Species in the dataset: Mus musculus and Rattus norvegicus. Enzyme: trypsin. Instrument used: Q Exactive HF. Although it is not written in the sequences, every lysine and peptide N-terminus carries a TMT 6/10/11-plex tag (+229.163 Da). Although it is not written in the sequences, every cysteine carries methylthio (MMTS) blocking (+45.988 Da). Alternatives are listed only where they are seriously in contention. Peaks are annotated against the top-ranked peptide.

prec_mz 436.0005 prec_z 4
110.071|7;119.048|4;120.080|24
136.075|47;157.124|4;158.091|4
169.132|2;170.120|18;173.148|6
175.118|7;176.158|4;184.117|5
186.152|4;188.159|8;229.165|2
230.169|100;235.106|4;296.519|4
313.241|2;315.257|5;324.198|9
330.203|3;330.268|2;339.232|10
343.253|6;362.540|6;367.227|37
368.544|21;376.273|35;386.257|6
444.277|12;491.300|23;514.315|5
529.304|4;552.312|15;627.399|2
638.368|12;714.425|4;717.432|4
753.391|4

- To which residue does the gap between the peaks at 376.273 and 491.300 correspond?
  The difference is 115.027, which corresponds to aspartate (D), residue mass 115.027.

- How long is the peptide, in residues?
  The peptide has 8 residues.

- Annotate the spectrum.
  [(110.071, "immonium H"), (120.080, "immonium F"), (136.075, "immonium Y"), (184.117, "b1^2"), (230.169, "tag ion"), (296.519, "b3^3"), (330.203, "b4^3"), (339.232, "a1"), (367.227, "b1"), (368.544, "b5^3"), (376.273, "y1"), (444.277, "b3^2"), (491.300, "y2"), (552.312, "b5^2"), (638.368, "y3"), (753.391, "y4")]

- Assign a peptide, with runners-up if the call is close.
    HYKTDFDK, firm

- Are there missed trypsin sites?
  Uncut after K3; total 1.

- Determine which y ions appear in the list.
  y1, y2, y3 and y4.

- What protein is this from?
  Isocitrate dehydrogenase [NADP], mitochondrial (Idh2, P54071, Mus musculus), residues 273 to 280; number of other genes with the same peptide: 1.

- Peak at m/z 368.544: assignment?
  m/z 368.544 is identified as b5^3, representing the first 5 residues (HYKTD), charge 3+.